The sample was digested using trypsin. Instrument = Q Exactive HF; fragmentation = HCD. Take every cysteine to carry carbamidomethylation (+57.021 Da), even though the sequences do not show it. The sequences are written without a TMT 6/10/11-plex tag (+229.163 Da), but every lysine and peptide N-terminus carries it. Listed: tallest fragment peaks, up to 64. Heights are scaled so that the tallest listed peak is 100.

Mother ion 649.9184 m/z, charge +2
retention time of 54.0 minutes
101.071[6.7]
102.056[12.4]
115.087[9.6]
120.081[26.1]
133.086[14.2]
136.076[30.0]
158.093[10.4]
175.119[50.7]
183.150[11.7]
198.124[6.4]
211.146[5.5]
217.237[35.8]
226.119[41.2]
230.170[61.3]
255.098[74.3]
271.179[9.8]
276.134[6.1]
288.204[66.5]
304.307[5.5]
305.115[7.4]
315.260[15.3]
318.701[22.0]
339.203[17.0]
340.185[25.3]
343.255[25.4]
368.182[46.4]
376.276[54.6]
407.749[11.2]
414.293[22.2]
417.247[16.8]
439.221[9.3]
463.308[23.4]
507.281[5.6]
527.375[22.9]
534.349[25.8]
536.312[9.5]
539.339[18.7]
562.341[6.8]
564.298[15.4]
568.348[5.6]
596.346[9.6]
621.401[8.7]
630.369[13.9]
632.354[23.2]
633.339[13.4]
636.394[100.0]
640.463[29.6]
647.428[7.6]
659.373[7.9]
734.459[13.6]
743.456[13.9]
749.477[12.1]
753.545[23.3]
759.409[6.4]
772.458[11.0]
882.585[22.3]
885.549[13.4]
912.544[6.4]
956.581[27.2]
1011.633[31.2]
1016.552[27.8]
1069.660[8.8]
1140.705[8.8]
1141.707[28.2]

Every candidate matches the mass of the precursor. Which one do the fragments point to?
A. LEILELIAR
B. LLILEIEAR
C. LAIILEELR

The answer is LAIILEELR, option C.

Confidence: confident, 99%
Ions assigned:
| m/z | ion |
|---|---|
| 288.204 | y2 |
| 230.170 | tag ion |
| 175.119 | y1 |
| 1011.633 | b7 |
| 640.463 | b4 |
| 956.581 | y8 |
| 343.255 | b1 |
| 753.545 | b5 |
| 527.375 | b3 |
| 882.585 | b6 |
| 414.293 | b2 |
| 417.247 | y3 |
| 315.260 | a1 |
| 885.549 | y7 |
| 102.056 | Imm-E |
| 772.458 | y6 |
| 158.093 | y1-17 |
| 271.179 | y2-17 |
| 659.373 | y5 |
Likely interfering peptide: GLETIASDVVSLASK (3+), giving y1 376.276, y2 463.308, y3 534.349, b4 630.369, y4 647.428, y5 734.459, b5 743.456, b8 1016.552